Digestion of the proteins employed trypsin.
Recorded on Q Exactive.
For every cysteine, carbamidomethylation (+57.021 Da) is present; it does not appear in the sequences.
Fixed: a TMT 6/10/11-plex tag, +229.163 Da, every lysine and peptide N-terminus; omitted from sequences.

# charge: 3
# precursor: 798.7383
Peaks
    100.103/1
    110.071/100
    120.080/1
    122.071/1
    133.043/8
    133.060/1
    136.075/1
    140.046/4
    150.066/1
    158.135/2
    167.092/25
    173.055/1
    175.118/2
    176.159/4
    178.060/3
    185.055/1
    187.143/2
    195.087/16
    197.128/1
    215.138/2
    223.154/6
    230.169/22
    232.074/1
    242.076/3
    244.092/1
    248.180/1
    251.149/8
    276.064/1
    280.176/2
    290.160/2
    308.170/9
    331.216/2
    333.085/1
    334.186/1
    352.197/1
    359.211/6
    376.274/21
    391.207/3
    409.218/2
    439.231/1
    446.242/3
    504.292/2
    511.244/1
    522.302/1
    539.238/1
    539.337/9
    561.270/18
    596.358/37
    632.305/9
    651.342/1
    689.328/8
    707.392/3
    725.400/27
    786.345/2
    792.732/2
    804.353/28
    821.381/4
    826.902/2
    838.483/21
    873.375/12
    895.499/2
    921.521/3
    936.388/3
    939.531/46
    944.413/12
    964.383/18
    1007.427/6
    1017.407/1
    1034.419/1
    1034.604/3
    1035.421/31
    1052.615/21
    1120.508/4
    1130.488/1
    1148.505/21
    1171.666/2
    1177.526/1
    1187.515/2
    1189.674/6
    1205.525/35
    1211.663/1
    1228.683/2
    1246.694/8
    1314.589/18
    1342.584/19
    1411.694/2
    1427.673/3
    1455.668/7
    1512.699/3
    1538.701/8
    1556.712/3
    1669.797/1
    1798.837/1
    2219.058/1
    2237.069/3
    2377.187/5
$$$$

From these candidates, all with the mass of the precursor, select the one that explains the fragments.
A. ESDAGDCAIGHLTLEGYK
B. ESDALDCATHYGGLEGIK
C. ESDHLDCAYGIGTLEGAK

Candidate A: ESDAGDCAIGHLTLEGYK. The number of matched b and y ions is 24 for A, 5 for B and 4 for C.

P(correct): 0.99
Identified fragments: 110.071 immonium H; 133.043 immonium C(cam); 136.075 immonium Y; 167.092 int(GH-28); 173.055 int(GD); 187.143 int(LT-28); 195.087 int(GH); 197.128 int(LT-18); 215.138 int(LT); 223.154 int(HL-28); 230.169 cleaved tag; 232.074 int(CA); 244.092 int(DAG); 251.149 int(HL); 276.064 int(DC); 308.170 int(IGH); 331.216 a1; 333.085 int(GDC); 334.186 int(HLT-18); 352.197 int(HLT); 359.211 b1; 376.274 y1; 409.218 int(GHLT); 446.242 b2; 539.337 y2; 561.270 b3; 596.358 y3; 632.305 b4; 689.328 b5; 707.392 y4-18; 725.400 y4; 786.345 b6-18; 792.732 precursor-18^3; 804.353 b6; 838.483 y5; 921.521 y6-18; 936.388 a7; 939.531 y6; 964.383 b7; 1007.427 a8; 1017.407 b8-18; 1034.604 y7-18; 1035.421 b8; 1052.615 y7; 1120.508 a9; 1130.488 b9-18; 1148.505 b9; 1171.666 y8-18; 1177.526 a10; 1187.515 b10-18; 1189.674 y8; 1205.525 b10; 1228.683 y9-18; 1246.694 y9; 1314.589 a11; 1342.584 b11; 1427.673 a12; 1455.668 b12; 1538.701 b13-18; 1556.712 b13; 1669.797 b14; 1798.837 b15